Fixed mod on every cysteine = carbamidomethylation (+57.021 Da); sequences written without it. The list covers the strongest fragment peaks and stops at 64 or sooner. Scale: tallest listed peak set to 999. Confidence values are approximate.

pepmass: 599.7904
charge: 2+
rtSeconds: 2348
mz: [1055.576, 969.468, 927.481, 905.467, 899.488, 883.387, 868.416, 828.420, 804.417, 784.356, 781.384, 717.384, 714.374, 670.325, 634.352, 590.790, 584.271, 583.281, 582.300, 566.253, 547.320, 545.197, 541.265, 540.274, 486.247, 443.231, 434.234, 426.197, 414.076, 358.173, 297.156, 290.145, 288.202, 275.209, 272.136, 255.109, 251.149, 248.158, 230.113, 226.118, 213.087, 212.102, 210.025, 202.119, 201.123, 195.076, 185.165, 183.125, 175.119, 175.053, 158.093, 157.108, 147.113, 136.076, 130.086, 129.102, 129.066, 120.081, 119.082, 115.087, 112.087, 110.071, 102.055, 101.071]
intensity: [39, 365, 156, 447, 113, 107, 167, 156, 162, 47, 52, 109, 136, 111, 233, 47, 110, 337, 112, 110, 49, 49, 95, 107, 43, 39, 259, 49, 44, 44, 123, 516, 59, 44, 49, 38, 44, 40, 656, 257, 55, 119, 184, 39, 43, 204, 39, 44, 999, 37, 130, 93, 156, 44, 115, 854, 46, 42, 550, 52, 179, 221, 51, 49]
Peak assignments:
- 175.119: y1
- 434.234: y4
- 547.320: y5
- 634.352: y6
- 781.384: y7
- 868.416: y8
- 969.468: y9
- 230.113: b2
- 157.108: y1-H2O
- 158.093: y1-NH3
- 717.384: y7-CH4SO
- 804.417: y8-CH4SO
- 426.197: y8-NH3^2
- 905.467: y9-CH4SO
- 212.102: b2-H2O
- 213.087: b2-NH3
- 202.119: a2
- 590.790: prec-H2O^2
- 101.071: immonium Q
- 112.087: immonium R-NH3
Putative peptide: TQTSM[+15.9949]SLGTTR
Estimated confidence: confident
Molecular formula: C46H83N15O20S; Precursor mass error: +0.2 ppm; Share of listed intensity explained: 42%; Cleavages seen: 7 of 10; Protein: Mixed lineage kinase domain-like protein (MLKL, Q8NB16); Position in protein: 355-365; Taxon: Homo sapiens; Measured neutral mass: 1197.566 Da

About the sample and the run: The sample was taken from Homo sapiens. Sample details: strain: primary erythroid progenitor (CFU-E) cells; material: whole cell lysate; clinical group: healthy donor; treatment: unstimulated, growth factor deprived; method: label-free LC-MS/MS, Q Exactive. Digested with trypsin. Precursors were fragmented using HCD.